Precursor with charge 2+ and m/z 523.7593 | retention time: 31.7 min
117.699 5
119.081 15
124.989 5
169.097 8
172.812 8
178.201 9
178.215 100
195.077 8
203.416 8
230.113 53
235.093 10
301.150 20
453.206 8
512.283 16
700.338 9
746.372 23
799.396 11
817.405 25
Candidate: TQAPTK[GG]ASE
Posterior probability: 0.90
Modified residues: a diglycine remnant of ubiquitin on K6
Chemical formula: C42H71N13O18
Theoretical neutral mass: 1045.5040 Da
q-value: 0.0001
Source protein: Large ribosomal subunit protein eL29 (RPL29, P47914)
Residues: 151-159
Taxon: Homo sapiens
Peak assignments: y2 at 235.093; y6 at 746.372; y7 at 817.405; b2 at 230.113; b3 at 301.150; y7-H2O at 799.396; int. AP at 169.097; int. APTK[GG] at 512.283

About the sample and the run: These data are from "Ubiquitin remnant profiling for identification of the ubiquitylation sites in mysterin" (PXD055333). organism=Homo sapiens. Experimental condition: strain: HEK293T; material: cells; genotype: mysterin RING finger mutant (H4014N) overexpression; extract: K-ε-GG ubiquitin remnant peptide enrichment. Protein digestion was performed with trypsin. Tandem mass spectra were obtained on Orbitrap Fusion Lumos by means of HCD fragmentation.